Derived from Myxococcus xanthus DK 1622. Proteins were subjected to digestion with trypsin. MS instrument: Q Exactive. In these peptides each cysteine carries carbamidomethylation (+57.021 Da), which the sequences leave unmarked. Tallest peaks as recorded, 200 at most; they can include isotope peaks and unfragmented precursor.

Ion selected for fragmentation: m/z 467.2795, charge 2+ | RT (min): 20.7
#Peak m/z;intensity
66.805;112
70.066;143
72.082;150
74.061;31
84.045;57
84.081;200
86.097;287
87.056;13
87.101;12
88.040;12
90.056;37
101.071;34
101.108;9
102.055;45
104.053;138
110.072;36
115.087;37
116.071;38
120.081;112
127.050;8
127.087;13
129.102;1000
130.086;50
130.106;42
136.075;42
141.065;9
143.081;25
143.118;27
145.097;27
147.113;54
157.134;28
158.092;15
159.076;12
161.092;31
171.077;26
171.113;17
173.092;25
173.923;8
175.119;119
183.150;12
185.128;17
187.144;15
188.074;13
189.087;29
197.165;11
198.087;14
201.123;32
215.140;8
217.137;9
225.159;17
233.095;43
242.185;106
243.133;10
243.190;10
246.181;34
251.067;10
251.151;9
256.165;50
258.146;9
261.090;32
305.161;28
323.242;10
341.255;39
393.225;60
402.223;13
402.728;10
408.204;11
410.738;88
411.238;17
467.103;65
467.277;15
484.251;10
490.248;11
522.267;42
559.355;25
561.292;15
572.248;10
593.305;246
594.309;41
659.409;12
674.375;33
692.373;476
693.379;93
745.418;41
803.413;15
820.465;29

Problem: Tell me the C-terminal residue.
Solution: Arginine, symbol R.

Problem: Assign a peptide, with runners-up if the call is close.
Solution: {"LKVAEAFR": "99%"}

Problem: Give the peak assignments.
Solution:
y6: 692.373
imm L/I: 86.097
y5: 593.305
imm K-NH3: 84.081
imm V: 72.082
y1: 175.119
imm F: 120.081
b2: 242.185
y6 iso1: 693.379
y7(2+): 410.738
y3: 393.225
imm E-H2O: 84.045
imm E: 102.055
y4: 522.267
y5 iso1: 594.309
b3: 341.255
y7: 820.465
y2-NH3: 305.161
internal VA-CO: 143.118
b2-NH3: 225.159
internal VA: 171.113
y7(2+) iso1: 411.238
y1-NH3: 158.092
precursor(2+): 467.277
y7-NH3(2+): 402.223
imm L/I iso1: 87.101
b3-H2O: 323.242
y7-NH3(2+) iso1: 402.728
b2 iso1: 243.190
imm K: 101.108